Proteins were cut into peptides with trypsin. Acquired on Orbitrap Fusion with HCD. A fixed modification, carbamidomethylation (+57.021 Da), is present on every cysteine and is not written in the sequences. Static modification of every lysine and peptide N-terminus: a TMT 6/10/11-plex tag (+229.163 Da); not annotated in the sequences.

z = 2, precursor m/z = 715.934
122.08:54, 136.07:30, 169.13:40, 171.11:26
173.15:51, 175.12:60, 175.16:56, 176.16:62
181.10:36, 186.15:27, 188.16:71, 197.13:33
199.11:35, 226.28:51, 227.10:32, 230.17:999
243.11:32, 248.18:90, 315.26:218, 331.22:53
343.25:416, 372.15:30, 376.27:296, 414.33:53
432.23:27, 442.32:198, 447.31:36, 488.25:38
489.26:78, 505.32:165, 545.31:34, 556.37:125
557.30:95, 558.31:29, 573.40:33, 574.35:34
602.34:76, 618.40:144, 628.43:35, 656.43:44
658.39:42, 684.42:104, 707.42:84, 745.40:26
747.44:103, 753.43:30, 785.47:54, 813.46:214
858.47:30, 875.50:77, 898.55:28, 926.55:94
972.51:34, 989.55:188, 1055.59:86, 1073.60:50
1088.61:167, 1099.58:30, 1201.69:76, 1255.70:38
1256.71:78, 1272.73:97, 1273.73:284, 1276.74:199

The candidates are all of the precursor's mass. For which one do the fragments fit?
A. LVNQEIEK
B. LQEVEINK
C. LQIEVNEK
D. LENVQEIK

Best fit: A
b and y ions matched to peaks: 14 for A, 4 for B, 6 for C and 6 for D.

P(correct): 99%
Peak identities: y1 at 376.27, y2 at 505.32, y3 at 618.40, y4 at 747.44, y5 at 875.50, y6 at 989.55, y7 at 1088.61, b1 at 343.25, b2 at 442.32, b3 at 556.37, b4 at 684.42, b5 at 813.46, b6 at 926.55, b7 at 1055.59, y5-17 at 858.47, y6-17 at 972.51, a1 at 315.26, a2 at 414.33, a4 at 656.43, a5 at 785.47, a6 at 898.55, precursor-17^2 at 707.42, int NQ at 243.11, int NQE at 372.15, tag ion at 230.17